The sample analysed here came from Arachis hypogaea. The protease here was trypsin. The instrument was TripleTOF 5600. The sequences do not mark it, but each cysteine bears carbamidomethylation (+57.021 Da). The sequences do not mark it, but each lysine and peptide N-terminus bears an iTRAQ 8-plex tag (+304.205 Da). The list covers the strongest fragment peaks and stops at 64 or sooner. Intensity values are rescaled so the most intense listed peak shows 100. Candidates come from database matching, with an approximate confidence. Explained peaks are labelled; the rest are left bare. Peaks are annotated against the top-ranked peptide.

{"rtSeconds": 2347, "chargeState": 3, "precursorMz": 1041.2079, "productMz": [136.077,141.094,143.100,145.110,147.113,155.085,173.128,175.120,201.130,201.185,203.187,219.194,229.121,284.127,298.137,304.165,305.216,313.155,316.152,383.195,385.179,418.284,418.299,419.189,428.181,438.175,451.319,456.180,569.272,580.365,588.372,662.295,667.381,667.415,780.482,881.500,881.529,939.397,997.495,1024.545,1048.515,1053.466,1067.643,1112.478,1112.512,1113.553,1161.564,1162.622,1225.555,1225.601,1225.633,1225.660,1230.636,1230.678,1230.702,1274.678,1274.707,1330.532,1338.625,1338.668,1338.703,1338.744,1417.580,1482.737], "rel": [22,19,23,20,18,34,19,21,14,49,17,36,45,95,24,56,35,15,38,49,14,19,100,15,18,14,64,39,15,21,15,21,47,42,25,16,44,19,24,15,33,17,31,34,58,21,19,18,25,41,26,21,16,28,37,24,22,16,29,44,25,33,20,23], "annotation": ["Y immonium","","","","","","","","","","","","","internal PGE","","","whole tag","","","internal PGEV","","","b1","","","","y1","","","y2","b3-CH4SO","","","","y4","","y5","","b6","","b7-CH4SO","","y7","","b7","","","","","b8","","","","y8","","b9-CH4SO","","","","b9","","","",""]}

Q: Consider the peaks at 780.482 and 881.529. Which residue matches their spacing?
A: The step is 101.047; threonine (T) has residue mass 101.048 and matches it.

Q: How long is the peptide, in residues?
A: 23 amino acid residues.

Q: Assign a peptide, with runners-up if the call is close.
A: ISM(+15.99)SEEDLLNGPGEVYSVTLSEK 99%